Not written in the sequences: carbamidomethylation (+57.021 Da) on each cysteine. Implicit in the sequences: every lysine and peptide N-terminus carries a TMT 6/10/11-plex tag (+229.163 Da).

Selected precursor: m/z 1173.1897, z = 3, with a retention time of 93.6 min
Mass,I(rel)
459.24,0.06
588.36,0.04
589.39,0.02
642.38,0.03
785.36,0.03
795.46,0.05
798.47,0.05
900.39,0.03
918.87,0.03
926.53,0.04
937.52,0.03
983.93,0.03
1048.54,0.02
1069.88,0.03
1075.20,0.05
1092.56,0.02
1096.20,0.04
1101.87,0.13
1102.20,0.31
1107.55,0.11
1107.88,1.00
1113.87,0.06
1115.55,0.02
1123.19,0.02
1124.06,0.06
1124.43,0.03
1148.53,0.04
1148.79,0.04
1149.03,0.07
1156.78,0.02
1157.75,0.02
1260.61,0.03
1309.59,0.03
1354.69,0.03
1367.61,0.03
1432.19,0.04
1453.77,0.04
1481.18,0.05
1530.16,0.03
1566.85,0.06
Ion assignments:
mz,ion
459.24,b2
588.36,y6++
589.39,y3
785.36,b5
795.46,y9++
900.39,b6
1260.61,y17-H3PO4++
1309.59,y17++
1481.18,y21-H3PO4++
1530.16,y21++
Putative IDs: {"NDPNDDS[+79.9663]HNNDVS[+79.9663]DWIDKNDVNK": "90%"}
Mods: phosphorylation on S7 and phosphorylation on S13 | Monoisotopic mass: 3516.5441 Da | Mass error: +0.9 ppm | Intensity explained: 13% | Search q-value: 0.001 | From protein: RNA-binding protein, putative (PF3D7_0723900, Q8IBL4) | Measured neutral mass: 3516.547 Da

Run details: Biological source: Plasmodium falciparum 3D7. Recorded for this sample: strain: 3D7 DiCre PP7-HA:loxP; material: schizonts (saponin-lysed parasite pellet); medium: RPMI 1640 with Albumax II in human erythrocytes; extract: SMOAC phosphopeptide enrichment, basic reversed-phase fractionation; tmt channels: vehicle (DMSO) vs rapamycin-induced PP7 disruption, 5 each; fraction: fraction 4. Proteolysis was carried out with trypsin. Acquisition: CID on Orbitrap Eclipse.